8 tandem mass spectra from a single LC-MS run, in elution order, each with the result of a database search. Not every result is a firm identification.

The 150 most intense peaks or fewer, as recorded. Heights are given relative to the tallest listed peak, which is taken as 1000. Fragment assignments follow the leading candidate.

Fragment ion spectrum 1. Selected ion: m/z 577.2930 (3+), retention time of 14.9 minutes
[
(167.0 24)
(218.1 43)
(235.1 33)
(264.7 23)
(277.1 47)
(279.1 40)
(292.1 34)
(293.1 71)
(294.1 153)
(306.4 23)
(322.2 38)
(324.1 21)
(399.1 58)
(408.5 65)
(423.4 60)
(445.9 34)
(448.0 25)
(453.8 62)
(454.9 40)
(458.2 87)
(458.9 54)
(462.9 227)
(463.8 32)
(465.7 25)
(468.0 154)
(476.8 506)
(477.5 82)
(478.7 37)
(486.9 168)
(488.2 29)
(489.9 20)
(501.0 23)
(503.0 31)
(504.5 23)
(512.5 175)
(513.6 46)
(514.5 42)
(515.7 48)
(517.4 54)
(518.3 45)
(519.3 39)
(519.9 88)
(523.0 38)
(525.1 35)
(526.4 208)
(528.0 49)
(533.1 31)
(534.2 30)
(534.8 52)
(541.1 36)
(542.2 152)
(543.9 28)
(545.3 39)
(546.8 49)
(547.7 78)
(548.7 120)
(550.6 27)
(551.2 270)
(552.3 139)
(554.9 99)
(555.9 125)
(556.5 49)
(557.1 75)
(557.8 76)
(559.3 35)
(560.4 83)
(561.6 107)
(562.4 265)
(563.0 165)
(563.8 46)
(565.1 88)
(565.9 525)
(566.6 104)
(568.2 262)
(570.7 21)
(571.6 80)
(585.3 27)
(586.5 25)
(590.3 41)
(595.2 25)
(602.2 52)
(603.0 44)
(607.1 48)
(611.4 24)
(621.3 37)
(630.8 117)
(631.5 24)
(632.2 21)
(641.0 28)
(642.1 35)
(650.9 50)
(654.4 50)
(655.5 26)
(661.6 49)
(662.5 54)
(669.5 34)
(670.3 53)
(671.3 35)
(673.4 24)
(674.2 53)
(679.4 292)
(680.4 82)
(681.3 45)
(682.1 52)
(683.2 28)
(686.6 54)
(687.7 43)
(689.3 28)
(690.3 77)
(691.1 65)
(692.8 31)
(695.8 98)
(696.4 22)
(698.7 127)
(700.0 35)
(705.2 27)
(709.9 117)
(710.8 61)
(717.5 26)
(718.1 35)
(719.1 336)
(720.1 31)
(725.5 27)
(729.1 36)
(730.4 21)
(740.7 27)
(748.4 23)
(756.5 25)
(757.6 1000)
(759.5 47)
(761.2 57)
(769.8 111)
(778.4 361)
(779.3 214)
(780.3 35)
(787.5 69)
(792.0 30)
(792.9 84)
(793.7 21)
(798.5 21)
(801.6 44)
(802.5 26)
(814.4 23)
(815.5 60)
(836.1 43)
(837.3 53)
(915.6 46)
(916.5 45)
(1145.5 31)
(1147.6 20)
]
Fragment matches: nothing assigned
First choice: unidentified

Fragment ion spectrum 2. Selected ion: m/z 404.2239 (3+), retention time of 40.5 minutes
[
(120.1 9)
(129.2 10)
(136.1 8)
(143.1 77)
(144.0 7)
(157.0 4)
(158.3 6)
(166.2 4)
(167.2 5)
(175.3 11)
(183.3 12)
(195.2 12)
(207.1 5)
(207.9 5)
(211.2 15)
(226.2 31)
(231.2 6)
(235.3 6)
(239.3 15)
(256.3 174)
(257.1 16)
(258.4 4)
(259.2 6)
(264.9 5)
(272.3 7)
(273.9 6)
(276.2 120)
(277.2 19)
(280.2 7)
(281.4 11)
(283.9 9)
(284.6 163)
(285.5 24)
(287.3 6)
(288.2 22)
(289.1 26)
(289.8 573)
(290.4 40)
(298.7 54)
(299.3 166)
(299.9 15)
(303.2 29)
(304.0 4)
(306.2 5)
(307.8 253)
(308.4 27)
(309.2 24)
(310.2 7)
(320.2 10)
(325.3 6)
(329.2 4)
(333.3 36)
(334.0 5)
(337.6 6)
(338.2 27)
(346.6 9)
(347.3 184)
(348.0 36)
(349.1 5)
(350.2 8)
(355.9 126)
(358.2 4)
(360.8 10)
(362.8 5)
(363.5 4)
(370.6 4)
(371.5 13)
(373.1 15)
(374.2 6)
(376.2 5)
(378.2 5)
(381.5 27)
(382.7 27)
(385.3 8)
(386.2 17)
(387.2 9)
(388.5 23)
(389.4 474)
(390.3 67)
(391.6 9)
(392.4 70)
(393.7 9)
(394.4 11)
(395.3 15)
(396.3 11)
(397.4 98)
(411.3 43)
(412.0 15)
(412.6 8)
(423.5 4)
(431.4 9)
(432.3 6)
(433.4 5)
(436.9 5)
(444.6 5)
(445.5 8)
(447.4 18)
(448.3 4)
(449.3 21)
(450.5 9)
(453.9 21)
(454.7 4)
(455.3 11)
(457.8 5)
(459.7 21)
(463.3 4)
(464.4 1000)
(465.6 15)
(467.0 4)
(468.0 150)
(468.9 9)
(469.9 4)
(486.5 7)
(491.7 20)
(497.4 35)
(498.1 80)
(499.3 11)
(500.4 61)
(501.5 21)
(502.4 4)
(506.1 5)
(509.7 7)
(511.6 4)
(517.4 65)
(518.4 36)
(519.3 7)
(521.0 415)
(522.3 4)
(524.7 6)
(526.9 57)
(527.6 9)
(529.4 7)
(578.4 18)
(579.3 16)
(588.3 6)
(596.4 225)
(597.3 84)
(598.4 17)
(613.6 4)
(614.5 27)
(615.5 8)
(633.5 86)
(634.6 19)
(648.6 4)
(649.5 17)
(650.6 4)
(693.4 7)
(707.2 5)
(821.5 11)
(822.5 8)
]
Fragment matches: 256.3 [a2], 289.8 [y4++], 303.2 [y2], 347.3 [y5++], 382.7 [y6++], 464.4 [y7++], 521.0 [y8++], 633.5 [b5], 634.6 [b5 iso1]
First choice: [Carbamidomethyl]-ILYADFKQR
How sure: probable, 85%

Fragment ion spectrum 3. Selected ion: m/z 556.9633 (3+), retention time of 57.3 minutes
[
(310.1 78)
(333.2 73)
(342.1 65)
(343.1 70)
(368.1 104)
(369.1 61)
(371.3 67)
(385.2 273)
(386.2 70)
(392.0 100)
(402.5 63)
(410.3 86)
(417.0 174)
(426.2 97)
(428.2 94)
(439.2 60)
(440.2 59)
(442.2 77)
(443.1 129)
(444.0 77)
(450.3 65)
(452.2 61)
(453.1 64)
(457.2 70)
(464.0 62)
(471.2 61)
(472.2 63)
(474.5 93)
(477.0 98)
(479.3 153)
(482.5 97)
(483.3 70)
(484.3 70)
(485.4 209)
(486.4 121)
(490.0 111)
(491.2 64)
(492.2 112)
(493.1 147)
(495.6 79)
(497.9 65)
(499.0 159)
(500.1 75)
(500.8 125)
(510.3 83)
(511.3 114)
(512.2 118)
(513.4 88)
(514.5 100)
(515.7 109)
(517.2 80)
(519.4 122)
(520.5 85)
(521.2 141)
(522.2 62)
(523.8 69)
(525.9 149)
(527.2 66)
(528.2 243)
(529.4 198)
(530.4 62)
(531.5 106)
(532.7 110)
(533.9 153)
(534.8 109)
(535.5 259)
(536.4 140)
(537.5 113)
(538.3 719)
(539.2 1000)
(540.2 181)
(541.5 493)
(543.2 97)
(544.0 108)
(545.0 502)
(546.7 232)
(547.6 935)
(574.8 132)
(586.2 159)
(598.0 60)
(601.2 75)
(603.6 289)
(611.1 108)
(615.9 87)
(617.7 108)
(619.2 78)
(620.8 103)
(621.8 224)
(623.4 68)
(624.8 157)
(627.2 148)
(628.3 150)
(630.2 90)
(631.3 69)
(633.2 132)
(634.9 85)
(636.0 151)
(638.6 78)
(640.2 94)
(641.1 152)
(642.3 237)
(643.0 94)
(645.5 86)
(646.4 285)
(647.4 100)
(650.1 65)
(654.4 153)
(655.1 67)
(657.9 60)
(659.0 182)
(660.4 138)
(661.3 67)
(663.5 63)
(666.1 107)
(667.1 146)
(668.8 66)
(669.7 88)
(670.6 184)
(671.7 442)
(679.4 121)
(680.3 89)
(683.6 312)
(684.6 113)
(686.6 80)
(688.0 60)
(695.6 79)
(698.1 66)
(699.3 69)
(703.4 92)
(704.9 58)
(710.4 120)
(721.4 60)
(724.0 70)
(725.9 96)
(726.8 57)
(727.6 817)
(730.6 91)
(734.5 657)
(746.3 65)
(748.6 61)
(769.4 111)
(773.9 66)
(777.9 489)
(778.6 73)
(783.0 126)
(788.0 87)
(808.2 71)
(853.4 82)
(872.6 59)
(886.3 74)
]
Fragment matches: 385.2 [y3], 386.2 [y3 iso1], 392.0 [y7++], 611.1 [y11++], 642.3 [b6 or b12++], 654.4 [y12++], 683.6 [y6], 684.6 [y6 iso1], 734.5 [y13++], 777.9 [y14++], 886.3 [b8]
First choice: ISC[Carbamidomethyl]SGHLMVQGLPIR as its M+1 isotope
How sure: secure, 98%

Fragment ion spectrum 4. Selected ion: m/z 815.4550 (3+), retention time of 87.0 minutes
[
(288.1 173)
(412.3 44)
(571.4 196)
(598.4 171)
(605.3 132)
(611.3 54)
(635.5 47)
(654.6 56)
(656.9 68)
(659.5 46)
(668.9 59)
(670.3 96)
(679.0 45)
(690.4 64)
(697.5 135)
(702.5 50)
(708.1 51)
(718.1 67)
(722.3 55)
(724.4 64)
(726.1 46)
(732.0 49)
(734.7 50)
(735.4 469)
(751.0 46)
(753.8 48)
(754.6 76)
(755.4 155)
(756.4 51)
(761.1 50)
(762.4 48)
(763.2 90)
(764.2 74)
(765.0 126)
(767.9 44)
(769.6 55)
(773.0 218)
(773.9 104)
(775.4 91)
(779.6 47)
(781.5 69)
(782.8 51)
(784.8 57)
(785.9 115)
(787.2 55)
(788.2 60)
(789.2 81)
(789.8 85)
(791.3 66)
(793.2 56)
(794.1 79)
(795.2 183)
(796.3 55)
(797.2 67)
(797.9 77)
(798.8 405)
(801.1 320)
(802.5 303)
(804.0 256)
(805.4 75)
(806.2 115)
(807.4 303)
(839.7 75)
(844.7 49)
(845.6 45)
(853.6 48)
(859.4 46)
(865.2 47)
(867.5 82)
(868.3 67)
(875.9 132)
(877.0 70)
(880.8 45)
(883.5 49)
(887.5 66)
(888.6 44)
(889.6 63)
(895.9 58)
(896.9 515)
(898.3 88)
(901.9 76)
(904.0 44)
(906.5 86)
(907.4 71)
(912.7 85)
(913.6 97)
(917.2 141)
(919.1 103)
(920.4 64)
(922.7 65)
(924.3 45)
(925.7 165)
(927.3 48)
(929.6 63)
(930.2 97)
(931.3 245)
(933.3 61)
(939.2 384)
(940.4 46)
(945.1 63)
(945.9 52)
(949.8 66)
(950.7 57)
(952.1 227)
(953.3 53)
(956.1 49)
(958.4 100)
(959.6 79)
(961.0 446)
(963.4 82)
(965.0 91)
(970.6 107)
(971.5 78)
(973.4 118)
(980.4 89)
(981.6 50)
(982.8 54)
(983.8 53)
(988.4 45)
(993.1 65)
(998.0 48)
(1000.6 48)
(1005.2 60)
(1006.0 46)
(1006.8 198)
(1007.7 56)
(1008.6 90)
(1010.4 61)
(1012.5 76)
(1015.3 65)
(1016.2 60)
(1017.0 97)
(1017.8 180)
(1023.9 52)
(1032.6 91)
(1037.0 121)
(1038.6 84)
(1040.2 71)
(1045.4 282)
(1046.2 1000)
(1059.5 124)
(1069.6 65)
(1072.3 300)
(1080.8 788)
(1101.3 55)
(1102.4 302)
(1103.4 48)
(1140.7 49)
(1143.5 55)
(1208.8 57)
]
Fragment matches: 412.3 [b5], 605.3 [b12++], 867.5 [y14++], 1017.0 [y17++], 1045.4 [y18++], 1080.8 [b11], 1208.8 [b12]
First choice: GAILGIQGEIQKIC[Carbamidomethyl]QTYGLRPK as its M+1 isotope
How sure: uncertain, 45%
Runners-up: GAILGIQGEIQKIC[Carbamidomethyl]Q[Deamidated]TYGLRPK [outside chance, 10%]; GAILGIQGEIQKIC[Carbamidomethyl]QTYGLR[Deamidated]PK [outside chance, 10%]; GAILGIQ[Deamidated]GEIQKIC[Carbamidomethyl]QTYGLRPK [outside chance, 5%]

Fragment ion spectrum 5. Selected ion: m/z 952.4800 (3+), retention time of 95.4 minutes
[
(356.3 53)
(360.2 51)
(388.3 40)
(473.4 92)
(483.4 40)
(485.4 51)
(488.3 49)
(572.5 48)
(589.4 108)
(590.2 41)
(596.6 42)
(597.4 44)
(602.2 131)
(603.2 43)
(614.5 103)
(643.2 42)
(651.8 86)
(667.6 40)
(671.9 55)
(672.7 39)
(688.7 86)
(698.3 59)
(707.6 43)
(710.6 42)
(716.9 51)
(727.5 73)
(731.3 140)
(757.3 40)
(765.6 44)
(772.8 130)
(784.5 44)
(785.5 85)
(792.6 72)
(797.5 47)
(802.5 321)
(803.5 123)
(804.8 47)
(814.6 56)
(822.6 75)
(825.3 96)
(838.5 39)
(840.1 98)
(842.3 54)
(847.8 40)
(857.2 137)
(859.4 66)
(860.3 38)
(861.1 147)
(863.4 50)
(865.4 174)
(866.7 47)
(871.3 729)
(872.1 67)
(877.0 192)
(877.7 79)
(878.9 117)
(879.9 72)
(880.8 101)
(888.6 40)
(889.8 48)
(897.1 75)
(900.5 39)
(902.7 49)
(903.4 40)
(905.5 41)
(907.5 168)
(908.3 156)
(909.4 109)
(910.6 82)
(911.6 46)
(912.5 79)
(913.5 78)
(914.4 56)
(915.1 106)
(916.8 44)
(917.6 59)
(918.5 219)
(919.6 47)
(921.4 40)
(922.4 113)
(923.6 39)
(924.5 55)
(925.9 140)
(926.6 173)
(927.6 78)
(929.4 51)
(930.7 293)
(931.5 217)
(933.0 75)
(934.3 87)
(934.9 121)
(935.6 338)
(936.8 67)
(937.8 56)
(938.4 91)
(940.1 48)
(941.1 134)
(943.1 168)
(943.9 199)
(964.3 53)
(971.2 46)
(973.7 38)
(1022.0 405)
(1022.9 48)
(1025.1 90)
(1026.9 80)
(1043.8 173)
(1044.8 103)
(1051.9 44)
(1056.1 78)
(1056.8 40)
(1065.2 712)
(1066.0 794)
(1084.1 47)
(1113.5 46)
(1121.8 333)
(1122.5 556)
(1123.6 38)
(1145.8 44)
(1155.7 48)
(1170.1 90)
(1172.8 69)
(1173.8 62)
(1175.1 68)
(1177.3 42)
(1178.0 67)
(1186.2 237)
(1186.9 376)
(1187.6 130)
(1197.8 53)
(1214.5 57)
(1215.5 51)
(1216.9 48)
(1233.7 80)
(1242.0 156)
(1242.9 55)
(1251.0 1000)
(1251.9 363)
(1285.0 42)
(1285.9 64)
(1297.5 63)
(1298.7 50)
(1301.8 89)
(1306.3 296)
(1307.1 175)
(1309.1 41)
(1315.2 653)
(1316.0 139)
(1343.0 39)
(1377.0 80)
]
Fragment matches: 356.3 [b3], 614.5 [b5], 825.3 [y6], 857.2 [y15++], 861.1 [b23+++], 877.0 [y23+++], 907.5 [y16++], 929.4 [b8], 1022.0 [y18++], 1065.2 [y19++], 1121.8 [y20++], 1170.1 [b21++], 1186.2 [y21++], 1251.0 [y22++]
First choice: NLQEEISDLTEQLGSTGKSIH[Carbamidomethyl]ELEK
How sure: uncertain, 45%
Runners-up: NLQEEISDLTEQLGSTGKSIHE[Carbamidomethyl]LEK [outside chance, 10%]; NLQEEISDLTEQLGSTGK[Carbamidomethyl]SIHELEK [outside chance, 10%]; NLQEEISDLTEQLGSTGKSIHELE[Carbamidomethyl]K [outside chance, 5%]

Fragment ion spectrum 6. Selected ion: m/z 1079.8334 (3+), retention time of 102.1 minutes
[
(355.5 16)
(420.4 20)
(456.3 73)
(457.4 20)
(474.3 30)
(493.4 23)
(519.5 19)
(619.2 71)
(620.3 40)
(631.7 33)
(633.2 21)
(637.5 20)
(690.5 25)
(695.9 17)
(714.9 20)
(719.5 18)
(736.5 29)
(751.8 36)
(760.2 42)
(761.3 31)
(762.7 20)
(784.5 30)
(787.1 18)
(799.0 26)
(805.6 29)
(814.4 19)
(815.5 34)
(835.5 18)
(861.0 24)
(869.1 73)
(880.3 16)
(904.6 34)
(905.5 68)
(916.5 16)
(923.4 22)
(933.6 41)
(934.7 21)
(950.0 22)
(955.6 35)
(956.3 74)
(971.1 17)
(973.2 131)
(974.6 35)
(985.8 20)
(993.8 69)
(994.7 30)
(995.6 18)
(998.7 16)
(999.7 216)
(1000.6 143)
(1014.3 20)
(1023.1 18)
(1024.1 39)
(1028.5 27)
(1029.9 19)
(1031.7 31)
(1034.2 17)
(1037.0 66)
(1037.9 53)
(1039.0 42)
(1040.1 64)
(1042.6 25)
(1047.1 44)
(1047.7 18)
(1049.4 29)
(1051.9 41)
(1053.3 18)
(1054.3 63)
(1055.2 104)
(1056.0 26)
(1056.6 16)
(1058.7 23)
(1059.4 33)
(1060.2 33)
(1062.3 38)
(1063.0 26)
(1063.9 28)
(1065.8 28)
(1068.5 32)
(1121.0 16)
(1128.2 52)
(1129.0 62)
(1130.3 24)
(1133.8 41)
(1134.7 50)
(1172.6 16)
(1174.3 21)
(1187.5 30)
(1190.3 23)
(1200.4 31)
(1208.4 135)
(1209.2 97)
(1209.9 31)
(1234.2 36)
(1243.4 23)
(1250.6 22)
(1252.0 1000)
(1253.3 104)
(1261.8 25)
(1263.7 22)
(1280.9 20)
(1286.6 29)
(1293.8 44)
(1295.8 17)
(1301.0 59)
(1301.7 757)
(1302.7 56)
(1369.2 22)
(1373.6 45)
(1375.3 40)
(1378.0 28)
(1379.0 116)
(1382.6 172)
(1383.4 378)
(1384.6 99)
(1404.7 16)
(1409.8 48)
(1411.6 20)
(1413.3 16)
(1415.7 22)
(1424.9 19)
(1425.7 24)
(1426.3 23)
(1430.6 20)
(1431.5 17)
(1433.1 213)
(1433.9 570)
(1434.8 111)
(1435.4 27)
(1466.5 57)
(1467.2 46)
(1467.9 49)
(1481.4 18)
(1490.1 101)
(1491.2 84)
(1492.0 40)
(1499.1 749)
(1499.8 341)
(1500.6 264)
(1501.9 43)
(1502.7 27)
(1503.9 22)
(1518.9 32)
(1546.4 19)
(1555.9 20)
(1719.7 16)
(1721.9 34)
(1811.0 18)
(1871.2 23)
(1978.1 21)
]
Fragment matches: 456.3 [b4-H2O], 457.4 [b4-H2O iso1], 474.3 [b4], 869.1 [y16++], 904.6 [y17++], 933.6 [y8], 934.7 [y8 iso1], 973.2 [y18++], 999.7 [y26+++], 1128.2 [y20++], 1208.4 [y21++], 1252.0 [y22++], 1382.6 [y24++], 1430.6 [b11], 1431.5 [b11 iso1], 1433.1 [y25++], 1490.1 [y26-NH3++ or y26-H2O++], 1499.1 [y26++]
First choice: [Carbamidomethyl]-AIMTYVSC[Carbamidomethyl]FYHAFAGAEQAETAANRIC[Carbamidomethyl]K
How sure: favoured, 70%

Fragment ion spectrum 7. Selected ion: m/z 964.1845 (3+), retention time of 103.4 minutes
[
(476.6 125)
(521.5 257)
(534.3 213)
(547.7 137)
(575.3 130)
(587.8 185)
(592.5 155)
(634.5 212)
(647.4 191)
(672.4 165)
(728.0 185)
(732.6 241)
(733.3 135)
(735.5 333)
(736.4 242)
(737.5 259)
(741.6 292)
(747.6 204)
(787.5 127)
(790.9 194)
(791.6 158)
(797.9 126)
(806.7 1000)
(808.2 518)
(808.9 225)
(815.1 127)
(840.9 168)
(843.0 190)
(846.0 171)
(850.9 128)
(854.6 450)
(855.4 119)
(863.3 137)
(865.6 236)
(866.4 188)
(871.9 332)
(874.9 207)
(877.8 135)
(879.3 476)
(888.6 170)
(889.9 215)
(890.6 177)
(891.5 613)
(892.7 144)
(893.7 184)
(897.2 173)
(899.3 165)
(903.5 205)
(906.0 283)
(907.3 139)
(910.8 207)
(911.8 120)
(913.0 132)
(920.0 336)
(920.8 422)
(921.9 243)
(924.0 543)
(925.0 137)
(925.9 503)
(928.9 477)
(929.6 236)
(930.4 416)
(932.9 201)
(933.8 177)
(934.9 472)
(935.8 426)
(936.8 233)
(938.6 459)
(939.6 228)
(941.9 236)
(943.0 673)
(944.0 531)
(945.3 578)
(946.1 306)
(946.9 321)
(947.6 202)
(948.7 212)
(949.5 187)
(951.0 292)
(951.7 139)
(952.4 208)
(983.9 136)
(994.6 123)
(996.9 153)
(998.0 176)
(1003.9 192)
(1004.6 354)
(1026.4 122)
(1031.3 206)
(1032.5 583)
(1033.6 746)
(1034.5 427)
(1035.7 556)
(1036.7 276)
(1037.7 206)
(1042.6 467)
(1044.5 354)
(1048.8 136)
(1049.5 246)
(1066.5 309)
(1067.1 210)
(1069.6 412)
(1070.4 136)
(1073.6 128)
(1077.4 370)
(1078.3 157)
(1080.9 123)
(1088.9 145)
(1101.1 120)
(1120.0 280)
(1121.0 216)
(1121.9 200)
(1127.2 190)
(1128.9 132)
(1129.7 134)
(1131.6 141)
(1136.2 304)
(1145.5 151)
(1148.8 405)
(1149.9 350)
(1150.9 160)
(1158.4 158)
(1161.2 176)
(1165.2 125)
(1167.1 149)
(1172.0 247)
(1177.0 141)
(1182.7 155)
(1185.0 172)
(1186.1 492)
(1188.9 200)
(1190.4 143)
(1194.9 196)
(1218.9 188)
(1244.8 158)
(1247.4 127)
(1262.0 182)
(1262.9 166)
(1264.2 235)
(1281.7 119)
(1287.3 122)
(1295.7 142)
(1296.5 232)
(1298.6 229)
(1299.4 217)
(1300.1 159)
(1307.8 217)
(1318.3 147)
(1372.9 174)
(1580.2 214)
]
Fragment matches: 521.5 [y4], 634.5 [y5], 735.5 [y6], 741.6 [b14++], 806.7 [y7], 815.1 [b15++], 871.9 [b16++], 920.0 [y16++ or y8], 925.9 [y25+++], 928.9 [b17++], 938.6 [b9], 939.6 [b9 iso1], 1033.6 [y9], 1034.5 [y9 iso1], 1042.6 [b19++], 1128.9 [b21++], 1148.8 [y10], 1149.9 [y10 iso1], 1190.4 [y21++], 1262.0 [y11], 1262.9 [y11 iso1]
First choice: DGKPLKDSPNIQTSFLDNIATLNIFK as its M+1 isotope
How sure: probable, 90%

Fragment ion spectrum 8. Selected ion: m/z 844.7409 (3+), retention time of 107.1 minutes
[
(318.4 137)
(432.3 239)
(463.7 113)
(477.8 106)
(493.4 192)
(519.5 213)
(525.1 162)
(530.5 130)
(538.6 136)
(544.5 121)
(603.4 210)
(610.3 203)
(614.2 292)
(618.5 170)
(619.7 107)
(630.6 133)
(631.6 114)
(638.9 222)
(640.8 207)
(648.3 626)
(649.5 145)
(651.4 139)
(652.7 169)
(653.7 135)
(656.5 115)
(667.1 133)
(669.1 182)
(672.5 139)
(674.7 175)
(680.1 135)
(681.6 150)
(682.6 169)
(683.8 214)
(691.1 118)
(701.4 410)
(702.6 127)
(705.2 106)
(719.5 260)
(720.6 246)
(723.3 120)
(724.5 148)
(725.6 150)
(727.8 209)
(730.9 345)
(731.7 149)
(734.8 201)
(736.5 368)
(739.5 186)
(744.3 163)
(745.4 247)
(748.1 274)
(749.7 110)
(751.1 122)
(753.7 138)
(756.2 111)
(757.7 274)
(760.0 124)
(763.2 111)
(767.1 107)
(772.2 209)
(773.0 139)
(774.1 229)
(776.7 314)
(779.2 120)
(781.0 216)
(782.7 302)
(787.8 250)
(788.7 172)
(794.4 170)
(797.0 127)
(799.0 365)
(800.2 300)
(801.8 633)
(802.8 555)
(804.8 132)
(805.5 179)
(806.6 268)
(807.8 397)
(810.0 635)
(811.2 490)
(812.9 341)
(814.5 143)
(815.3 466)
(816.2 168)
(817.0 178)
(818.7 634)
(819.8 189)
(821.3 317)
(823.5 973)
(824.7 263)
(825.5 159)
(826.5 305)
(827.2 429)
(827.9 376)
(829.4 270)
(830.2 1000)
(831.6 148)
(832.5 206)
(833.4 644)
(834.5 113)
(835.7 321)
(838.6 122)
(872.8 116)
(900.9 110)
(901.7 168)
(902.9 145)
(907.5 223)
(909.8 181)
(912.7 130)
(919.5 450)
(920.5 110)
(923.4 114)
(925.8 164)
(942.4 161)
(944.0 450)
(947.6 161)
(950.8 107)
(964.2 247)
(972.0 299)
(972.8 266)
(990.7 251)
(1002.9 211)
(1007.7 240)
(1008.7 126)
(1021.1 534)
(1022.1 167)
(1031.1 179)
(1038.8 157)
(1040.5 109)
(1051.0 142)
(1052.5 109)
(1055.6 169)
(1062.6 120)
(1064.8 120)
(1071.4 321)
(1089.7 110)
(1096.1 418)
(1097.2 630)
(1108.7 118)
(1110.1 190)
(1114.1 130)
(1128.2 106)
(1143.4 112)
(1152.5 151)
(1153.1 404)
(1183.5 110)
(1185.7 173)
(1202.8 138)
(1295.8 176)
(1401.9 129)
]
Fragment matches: 318.4 [y4], 432.3 [y6], 648.3 [y8], 719.5 [y9], 736.5 [b14++], 748.1 [y18++], 772.2 [b15++], 801.8 [y26+++], 807.8 [b16++], 907.5 [b18++ or b8-H2O], 919.5 [y11], 920.5 [y11 iso1], 1007.7 [b20++], 1051.0 [b21++], 1185.7 [b10]
First choice: [Carbamyl]-SSMKTLAYLFSGAAAAAEAESGGGGGK
How sure: outside chance, 30%

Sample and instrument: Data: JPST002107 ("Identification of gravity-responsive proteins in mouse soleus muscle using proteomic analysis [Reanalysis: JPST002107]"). Sample organism: Mus musculus. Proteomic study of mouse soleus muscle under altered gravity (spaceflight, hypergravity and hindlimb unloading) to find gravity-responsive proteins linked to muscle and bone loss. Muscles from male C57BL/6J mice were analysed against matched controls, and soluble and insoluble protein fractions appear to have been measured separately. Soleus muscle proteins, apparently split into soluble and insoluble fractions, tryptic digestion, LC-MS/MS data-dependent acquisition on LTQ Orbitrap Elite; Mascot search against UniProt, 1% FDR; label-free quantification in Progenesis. Protease for the digest: trypsin. Measured on LTQ Orbitrap Elite (CID). Fragment tolerance: 0.5 m/z.